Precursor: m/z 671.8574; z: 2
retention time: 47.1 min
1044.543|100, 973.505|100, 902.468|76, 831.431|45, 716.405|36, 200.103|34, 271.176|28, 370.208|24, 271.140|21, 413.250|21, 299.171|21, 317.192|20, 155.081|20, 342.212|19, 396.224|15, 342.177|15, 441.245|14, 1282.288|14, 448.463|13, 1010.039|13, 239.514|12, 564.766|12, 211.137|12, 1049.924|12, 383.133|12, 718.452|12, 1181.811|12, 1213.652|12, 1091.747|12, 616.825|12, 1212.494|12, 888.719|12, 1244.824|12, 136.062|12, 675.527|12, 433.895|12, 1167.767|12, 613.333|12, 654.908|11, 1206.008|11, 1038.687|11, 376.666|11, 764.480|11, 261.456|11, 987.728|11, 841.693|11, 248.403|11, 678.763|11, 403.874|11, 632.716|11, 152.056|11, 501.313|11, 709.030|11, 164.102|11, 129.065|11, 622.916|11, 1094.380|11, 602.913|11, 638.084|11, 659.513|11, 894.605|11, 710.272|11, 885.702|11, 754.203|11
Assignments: 317.19 = y3 | 501.31 = y5 | 716.41 = y7 | 831.43 = y8 | 902.47 = y9 | 973.51 = y10 | 1044.54 = y11 | 129.07 = b2 | 200.10 = b3 | 299.17 = b4 | 370.21 = b5 | 441.25 = b6 | 413.25 = y4-NH3 | 271.18 = a4 | 342.21 = a5
Likeliest peptide: AGAVAAADSQALAAR
Confidence: 99%
Modified residues: none; Calculated monoisotopic mass: 1341.7001 Da; Bonds covered: 9 of 14; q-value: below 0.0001; From protein: DAAF9 N-terminal domain-containing protein (CHLRE_11g467556v5, A0A2K3D7A4); Residues: 602-616; Species: Chlamydomonas reinhardtii; Residues whose order the peaks leave open: A1-G2, S9-Q10, A11-L12, A13-R15

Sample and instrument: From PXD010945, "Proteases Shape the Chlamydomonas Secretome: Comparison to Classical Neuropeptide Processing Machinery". The sample is from Chlamydomonas reinhardtii. Soluble secretome of mating Chlamydomonas reinhardtii gametes (plus and minus mixed) was analysed to find proteases and cleaved extracellular matrix proteins such as pherophorins. Proteins were fractionated by SDS-PAGE gel slices and identified by LC-MS/MS. Runs are replicate secretome preparations without a comparison between conditions. Protease: trypsin. Mass spectrometer: Orbitrap Fusion.